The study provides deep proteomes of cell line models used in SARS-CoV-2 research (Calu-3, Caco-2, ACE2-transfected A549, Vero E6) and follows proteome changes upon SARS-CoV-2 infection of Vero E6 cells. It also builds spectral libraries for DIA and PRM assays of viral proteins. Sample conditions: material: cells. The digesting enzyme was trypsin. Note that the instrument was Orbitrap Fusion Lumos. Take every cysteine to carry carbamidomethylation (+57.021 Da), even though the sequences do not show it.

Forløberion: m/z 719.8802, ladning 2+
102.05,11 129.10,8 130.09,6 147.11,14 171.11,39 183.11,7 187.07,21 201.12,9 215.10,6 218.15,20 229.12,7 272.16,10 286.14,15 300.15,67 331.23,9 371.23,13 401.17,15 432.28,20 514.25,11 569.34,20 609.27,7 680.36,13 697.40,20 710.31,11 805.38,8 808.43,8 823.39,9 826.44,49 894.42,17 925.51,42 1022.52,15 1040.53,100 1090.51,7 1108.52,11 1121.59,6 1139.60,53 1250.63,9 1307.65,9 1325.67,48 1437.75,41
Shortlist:
- IGEVDVEQHTLAK (almost certain, 99%)
Molecular formula: C62H103N17O22; Error: -0.4 ppm; Matched intensity: 85%; Bond coverage: 12 of 12; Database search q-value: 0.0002; Residues whose order the peaks leave open: none
Ions assigned: y1 at 147.11, y2 at 218.15, y3 at 331.23, y4 at 432.28, y5 at 569.34, y6 at 697.40, y7 at 826.44, y8 at 925.51, y9 at 1040.53, y10 at 1139.60, y12 at 1325.67, b2 at 171.11, b3 at 300.15, b5 at 514.25, b10 at 1108.52, y1-H2O at 129.10, y1-NH3 at 130.09, y2-NH3 at 201.12, y7-H2O at 808.43, y9-H2O at 1022.52, y10-H2O at 1121.59, y11-H2O at 1250.63, y12-H2O at 1307.65, b10-H2O at 1090.51, a3 at 272.16, internal-GE at 187.07, internal-VD at 215.10, internal-EV at 229.12, internal-GEV at 286.14, internal-GEVD at 401.17, E immonium at 102.05